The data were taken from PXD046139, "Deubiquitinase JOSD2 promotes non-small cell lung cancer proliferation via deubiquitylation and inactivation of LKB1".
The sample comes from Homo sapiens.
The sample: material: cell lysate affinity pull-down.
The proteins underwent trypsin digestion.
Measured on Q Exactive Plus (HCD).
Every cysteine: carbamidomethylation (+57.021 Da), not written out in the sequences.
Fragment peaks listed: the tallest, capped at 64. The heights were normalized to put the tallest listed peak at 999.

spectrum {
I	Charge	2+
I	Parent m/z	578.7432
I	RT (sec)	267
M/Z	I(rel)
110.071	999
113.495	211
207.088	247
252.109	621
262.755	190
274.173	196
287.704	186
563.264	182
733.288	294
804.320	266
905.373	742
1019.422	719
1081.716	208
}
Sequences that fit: {"HNTAGPECDR": "90%"}
Molecular formula: C44H69N17O18S | Calculated monoisotopic mass: 1155.4727 Da | Precursor error: -0.8 ppm | Share of listed intensity explained: 72% | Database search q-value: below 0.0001
Labelled peaks: 110.071 = imm(H), 252.109 = b(2), 733.288 = y(6), 804.320 = y(7), 905.373 = y(8), 1019.422 = y(9)